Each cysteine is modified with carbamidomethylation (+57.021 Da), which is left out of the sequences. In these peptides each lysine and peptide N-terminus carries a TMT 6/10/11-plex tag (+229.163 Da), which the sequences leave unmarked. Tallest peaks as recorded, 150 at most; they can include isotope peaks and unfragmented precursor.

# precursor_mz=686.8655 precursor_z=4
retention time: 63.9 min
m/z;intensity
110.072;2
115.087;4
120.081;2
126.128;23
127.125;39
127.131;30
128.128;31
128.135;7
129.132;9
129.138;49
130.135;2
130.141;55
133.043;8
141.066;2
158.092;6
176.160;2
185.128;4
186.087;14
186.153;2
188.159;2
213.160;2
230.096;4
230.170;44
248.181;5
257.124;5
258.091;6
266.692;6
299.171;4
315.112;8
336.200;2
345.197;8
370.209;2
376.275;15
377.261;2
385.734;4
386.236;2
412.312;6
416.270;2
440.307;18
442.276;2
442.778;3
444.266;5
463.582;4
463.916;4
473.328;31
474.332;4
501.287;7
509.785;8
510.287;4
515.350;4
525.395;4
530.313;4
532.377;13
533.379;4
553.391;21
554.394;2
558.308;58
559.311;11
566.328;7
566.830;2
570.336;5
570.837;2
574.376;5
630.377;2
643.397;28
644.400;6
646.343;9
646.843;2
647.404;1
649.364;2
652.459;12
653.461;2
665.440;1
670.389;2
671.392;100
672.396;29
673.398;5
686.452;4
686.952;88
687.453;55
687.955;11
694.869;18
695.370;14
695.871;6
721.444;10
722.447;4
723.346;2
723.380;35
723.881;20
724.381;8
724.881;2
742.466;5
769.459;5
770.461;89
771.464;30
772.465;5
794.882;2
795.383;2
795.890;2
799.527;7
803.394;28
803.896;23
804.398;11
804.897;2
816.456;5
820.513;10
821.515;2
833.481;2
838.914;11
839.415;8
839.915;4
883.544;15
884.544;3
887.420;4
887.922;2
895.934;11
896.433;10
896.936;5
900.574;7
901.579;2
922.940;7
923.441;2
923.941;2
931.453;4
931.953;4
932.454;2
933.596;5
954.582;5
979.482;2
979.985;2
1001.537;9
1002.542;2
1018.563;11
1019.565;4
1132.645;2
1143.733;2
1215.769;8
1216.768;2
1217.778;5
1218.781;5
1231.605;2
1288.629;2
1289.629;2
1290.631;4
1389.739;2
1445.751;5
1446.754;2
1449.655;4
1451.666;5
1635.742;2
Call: DVGGIVLANACGPCIGQWDRK, almost certain
Error: +0.9 ppm; Matched intensity: 74%; Bond coverage: 19 of 20; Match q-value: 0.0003; Protein: Aconitate hydratase, mitochondrial (Aco2, Q99KI0); Organism: Mus musculus; Precursor neutral mass: 2743.433 Da; Residues whose order the peaks leave open: G16-Q17
Ion assignments: y(1) (376.275) | y(2) (532.377) | y(2)++ (266.692) | y(3) (647.404) | y(4) (833.481) | y(6) (1018.563) | y(6)++ (509.785) | y(7)++ (566.328) | y(8)++ (646.343) | y(9)++ (694.869) | y(9)+++ (463.582) | y(10) (1445.751) | y(10)++ (723.380) | y(11)++ (803.394) | y(12)++ (838.914) | y(13)++ (895.934) | y(14)++ (931.453) | b(1) (345.197) | b(2) (444.266) | b(3) (501.287) | b(4) (558.308) | b(5) (671.392) | b(6) (770.461) | b(7) (883.544) | b(8) (954.582) | y(2)-NH3 (515.350) | y(3)-NH3 (630.377) | y(4)-NH3 (816.456) | y(6)-NH3 (1001.537) | y(11)-NH3++ (794.882) | y(13)-NH3++ (887.420) | y(14)-NH3++ (922.940) | y(15)-NH3++ (979.482) | a(2) (416.270) | a(4) (530.313) | a(5) (643.397) | a(6) (742.466) | int AN-CO (158.092) | int LA (185.128) | int AN (186.087) | int IV (213.160) | int PC-CO (230.096) | int ANA (257.124) | int PC (258.091) | int LAN (299.171) | int CGP (315.112) | int LANA (370.209) | immonium C(cam) (133.043) | intact tag (230.170) | reporter ion (126.128) | reporter ion (127.125) | reporter ion (127.131) | reporter ion (128.128) | reporter ion (128.135) | reporter ion (129.132) | reporter ion (129.138) | reporter ion (130.135) | reporter ion (130.141) | y(9)+++ isotope (463.916) | y(6)++ isotope (510.287) | y(2) isotope (533.379) | b(4) isotope (559.311) | y(7)++ isotope (566.830) | a(5) isotope (644.400) | y(8)++ isotope (646.843) | b(5) isotope (672.396) | b(5) 2nd isotope (673.398) | y(9)++ isotope (695.370) | y(9)++ 2nd isotope (695.871) | y(10)++ isotope (723.881) | y(10)++ 2nd isotope (724.381) | y(10)++ 3rd isotope (724.881) | b(6) isotope (771.464) | b(6) 2nd isotope (772.465) | y(11)-NH3++ isotope (795.383) | y(11)-NH3++ 2nd isotope (795.890) | y(11)++ isotope (803.896) | y(11)++ 2nd isotope (804.398) | y(11)++ 3rd isotope (804.897) | y(12)++ isotope (839.415) | y(12)++ 2nd isotope (839.915) | b(7) isotope (884.544) | y(13)-NH3++ isotope (887.922) | y(13)++ isotope (896.433) | y(13)++ 2nd isotope (896.936) | y(14)-NH3++ isotope (923.441) | y(14)-NH3++ 2nd isotope (923.941) | y(14)++ isotope (931.953) | y(14)++ 2nd isotope (932.454) | y(15)-NH3++ isotope (979.985) | y(6)-NH3 isotope (1002.542) | y(6) isotope (1019.565) | y(10) isotope (1446.754)

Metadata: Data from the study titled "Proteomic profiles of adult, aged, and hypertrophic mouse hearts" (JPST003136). The sample analysed here came from Mus musculus. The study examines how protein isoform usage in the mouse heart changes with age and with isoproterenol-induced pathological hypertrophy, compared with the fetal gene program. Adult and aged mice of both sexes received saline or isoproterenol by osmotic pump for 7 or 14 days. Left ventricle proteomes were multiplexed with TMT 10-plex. Experimental condition: strain: C57BL/6J; material: heart left ventricle. Digestion of the proteins employed trypsin. The fragmentation method was HCD, and the measurements were made on Q Exactive.